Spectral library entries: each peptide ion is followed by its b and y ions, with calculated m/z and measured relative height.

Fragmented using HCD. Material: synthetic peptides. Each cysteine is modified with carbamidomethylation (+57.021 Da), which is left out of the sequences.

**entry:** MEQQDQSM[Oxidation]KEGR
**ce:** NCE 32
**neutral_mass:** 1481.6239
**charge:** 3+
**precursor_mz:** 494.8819
mass,I,annotation
232.140,100,y2+
261.090,86,b2+
361.183,67,y3+
362.176,57,y6++
426.206,26,y7++
483.719,43,y8++
489.278,33,y4+
547.748,33,y9++
611.778,64,y10++
676.299,95,y11++
723.345,43,y6+
851.404,29,y7+
966.431,40,y8+
1094.490,26,y9+

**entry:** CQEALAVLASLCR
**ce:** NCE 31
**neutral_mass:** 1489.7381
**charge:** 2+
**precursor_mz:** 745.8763
mass,I,annotation
175.119,24,y1+
289.096,53,b2+
418.139,44,b3+
445.250,5,y8++
448.234,4,y3+
489.176,37,b4+
535.266,22,y4+
602.260,14,b5+
606.303,36,y5+
673.297,12,b6+
719.387,72,y6+
772.366,5,b7+
818.455,75,y7+
889.492,100,y8+
1002.576,56,y9+
1073.614,46,y10+
1202.656,56,y11+

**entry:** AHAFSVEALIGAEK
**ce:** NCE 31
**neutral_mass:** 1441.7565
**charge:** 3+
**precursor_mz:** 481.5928
mass,I,annotation
147.113,17,y1+
209.103,21,b2+
259.153,6,y5++
276.155,9,y2+
280.140,18,b3+
347.193,11,y3+
371.680,6,b7++
404.214,100,y4+
407.198,7,b8++
427.209,6,b4+
514.241,26,b5+
517.298,85,y5+
613.309,25,b6+
630.382,37,y6+
701.419,43,y7+
742.352,44,b7+
813.389,45,b8+
830.462,19,y8+
926.473,14,b9+

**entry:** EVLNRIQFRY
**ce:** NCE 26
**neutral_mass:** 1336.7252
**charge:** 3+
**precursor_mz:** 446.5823
mass,I,annotation
182.081,9,y1+
229.118,4,b2+
441.751,15,y6++
485.251,10,y3+
498.772,83,y7++
555.314,100,y8++
604.849,5,y9++
613.309,10,y4+
726.393,3,y5+

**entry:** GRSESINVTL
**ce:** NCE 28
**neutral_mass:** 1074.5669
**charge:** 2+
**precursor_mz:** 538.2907
mass,I,annotation
132.102,14,y1+
233.150,77,y2+
315.664,3,b6++
332.218,2,y3+
372.685,20,b7++
422.220,18,b8++
430.204,3,b4+
472.743,34,b9++
517.237,9,b5+
630.321,23,b6+
744.363,100,b7+
843.432,97,b8+
944.480,16,b9+

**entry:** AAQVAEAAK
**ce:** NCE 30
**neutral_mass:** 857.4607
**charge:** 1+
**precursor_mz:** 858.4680
mass,I,annotation
271.140,100,b3+
289.187,53,y3+
370.208,87,b4+
418.230,66,y4+
441.246,72,b5+
489.267,82,y5+
570.288,89,b6+
588.335,40,y6+
641.325,76,b7+
712.362,28,b8+
716.394,17,y7+

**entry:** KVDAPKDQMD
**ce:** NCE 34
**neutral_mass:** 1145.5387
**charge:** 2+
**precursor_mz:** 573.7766
mass,I,annotation
134.045,18,y1+
228.171,33,b2+
265.085,33,y2+
343.198,39,b3+
377.708,12,b7++
393.144,6,y3+
414.235,42,b4+
441.738,18,b8++
507.258,21,b9++
508.171,3,y4+
511.287,9,b5+
636.266,12,y5+
639.382,12,b6+
733.319,100,y6+
754.409,15,b7+
804.356,36,y7+
882.468,12,b8+
919.383,64,y8+
1018.451,27,y9+

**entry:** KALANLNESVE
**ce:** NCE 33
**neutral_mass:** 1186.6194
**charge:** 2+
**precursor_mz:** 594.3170
mass,I,annotation
148.060,100,y1+
200.139,7,b2+
247.129,45,y2+
249.655,1,b5++
313.223,10,b3+
334.161,5,y3+
363.219,6,b7++
384.261,15,b4+
427.740,13,b8++
463.203,4,y4+
471.256,6,b9++
498.303,15,b5+
577.246,2,y5+
611.388,21,b6+
725.430,17,b7+
854.473,20,b8+
941.505,35,b9+
1040.573,9,b10+
1059.532,2,y10+

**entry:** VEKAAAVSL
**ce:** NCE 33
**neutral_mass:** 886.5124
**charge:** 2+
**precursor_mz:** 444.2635
mass,I,annotation
132.102,63,y1+
219.134,100,y2+
229.118,10,b2+
318.202,1,y3+
357.213,4,b3+
378.716,2,b8++
428.250,8,b4+
499.287,9,b5+
570.325,34,b6+
659.409,8,y7+
669.393,15,b7+
756.425,4,b8+
788.451,3,y8+

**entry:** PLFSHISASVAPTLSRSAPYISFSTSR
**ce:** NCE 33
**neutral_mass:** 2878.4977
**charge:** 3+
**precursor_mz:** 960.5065
mass,I,annotation
175.119,19,y1+
211.144,24,b2+
262.151,3,y2+
358.213,6,b3+
427.232,3,b8++
445.245,4,b4+
582.303,22,b5+
597.299,2,y5+
684.331,3,y6+
695.388,8,b6+
885.463,8,y16++
920.981,11,y17++
940.489,3,b9+
960.479,100,y8+
970.515,7,y18++
1014.031,13,y19++
1049.550,13,y20++
1057.531,8,y9+
1093.066,86,y21++
1128.568,5,y10+
1149.608,43,y22++
1215.600,4,y11+
1218.138,14,y23++
1261.654,10,y24++
1335.188,7,y25++
1391.730,3,y26++

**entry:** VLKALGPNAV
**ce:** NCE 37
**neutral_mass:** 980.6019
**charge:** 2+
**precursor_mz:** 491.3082
mass,I,annotation
118.086,100,y1+
189.123,81,y2+
213.160,72,b2+
340.229,15,b7++
341.255,12,b3+
397.250,9,b8++
400.219,34,y4+
412.292,63,b4+
457.241,36,y5+
525.376,37,b5+
570.325,15,y6+
641.362,7,y7+
769.457,75,y8+
793.493,30,b8+
864.530,11,b9+
882.541,18,y9+

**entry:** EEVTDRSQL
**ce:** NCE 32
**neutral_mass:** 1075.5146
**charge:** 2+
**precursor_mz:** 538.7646
mass,I,annotation
132.102,9,y1+
259.092,30,b2+
260.160,1,y2+
358.161,2,b3+
409.722,1,y7++
503.294,10,y4+
618.321,29,y5+
719.368,100,y6+
730.337,2,b6+
817.369,3,b7+
818.437,60,y7+
945.427,3,b8+
947.479,4,y8+